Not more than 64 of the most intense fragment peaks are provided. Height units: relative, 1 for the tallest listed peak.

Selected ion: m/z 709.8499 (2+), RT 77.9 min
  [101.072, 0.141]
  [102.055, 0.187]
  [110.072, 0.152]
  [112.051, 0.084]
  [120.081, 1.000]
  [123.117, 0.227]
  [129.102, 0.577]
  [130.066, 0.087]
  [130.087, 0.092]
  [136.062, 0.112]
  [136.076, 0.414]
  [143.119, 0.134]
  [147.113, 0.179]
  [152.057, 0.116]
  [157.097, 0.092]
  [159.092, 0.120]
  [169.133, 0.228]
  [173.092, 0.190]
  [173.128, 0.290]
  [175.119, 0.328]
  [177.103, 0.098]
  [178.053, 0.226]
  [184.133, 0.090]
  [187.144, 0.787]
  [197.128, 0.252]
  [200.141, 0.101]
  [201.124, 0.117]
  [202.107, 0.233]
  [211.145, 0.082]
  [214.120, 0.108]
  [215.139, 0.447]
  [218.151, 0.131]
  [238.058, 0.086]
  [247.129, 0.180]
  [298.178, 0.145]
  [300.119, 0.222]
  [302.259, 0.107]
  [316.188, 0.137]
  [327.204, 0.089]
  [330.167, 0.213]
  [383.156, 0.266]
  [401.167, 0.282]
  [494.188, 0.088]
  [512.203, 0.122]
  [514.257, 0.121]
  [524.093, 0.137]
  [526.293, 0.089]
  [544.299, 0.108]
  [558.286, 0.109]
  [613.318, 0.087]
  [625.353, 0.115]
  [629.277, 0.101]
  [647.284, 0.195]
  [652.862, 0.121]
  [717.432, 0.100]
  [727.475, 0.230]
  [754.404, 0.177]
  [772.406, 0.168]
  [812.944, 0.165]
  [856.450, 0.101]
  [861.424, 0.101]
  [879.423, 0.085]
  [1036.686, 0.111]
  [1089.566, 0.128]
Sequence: TITLDVEPSDTID (probable, 85%) or none of these (unlikely, 15%)
PTMs: none; Molecular formula: C60H99N13O26; Calculated monoisotopic mass: 1417.6824 Da; Precursor mass error: +2.0 ppm; Matched intensity: 32%; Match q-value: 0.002; Termini: one end was not made by the enzyme
Peak labels: 102.055 [imm. E], 187.144 [a2], 197.128 [b2-18], 215.139 [b2], 247.129 [y2], 298.178 [b3-18], 300.119 [int(PSD)], 316.188 [b3], 330.167 [y3-18], 401.167 [int(PSDT)], 526.293 [b5-18], 544.299 [b5], 625.353 [b6-18], 629.277 [y6-18], 647.284 [y6], 754.404 [b7-18], 772.406 [b7]

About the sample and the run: Sample: Ectocarpus siliculosus. Recorded for this sample: strain: Ec32; material: histones from isolated nuclei; extract: acid-extracted histones, SDS-PAGE gel band, protease digest. The enzyme used for digestion was trypsin. The instrument in this experiment was Q Exactive HF-X; ions were fragmented by HCD.